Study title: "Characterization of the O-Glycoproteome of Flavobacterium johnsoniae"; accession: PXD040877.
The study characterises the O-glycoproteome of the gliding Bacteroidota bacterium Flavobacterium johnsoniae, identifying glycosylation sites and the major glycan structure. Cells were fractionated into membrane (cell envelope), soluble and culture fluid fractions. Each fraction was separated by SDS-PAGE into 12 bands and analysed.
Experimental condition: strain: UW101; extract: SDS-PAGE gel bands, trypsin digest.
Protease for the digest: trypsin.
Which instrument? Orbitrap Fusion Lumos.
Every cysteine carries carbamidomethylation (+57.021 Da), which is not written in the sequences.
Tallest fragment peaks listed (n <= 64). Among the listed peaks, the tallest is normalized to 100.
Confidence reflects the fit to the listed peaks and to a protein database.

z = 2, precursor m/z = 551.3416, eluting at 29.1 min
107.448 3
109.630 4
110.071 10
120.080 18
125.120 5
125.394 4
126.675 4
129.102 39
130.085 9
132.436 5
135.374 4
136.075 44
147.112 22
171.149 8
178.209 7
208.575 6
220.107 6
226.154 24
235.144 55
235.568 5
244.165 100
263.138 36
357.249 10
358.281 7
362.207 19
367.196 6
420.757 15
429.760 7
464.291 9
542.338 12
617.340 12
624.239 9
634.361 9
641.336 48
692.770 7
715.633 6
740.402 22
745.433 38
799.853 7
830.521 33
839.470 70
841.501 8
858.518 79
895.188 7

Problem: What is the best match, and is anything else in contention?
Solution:
#1 ARFELKLPK [0.98]

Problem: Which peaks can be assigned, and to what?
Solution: [(244.165, "y2"), (858.518, "b7"), (129.102, "y1-H2O"), (745.433, "b6"), (830.521, "a7"), (226.154, "y2-H2O"), (147.112, "y1"), (120.080, "imm F"), (420.757, "b7-H2O²⁺"), (617.340, "b5"), (542.338, "precursor-H2O²⁺"), (357.249, "y3"), (130.085, "y1-NH3"), (429.760, "b7²⁺")]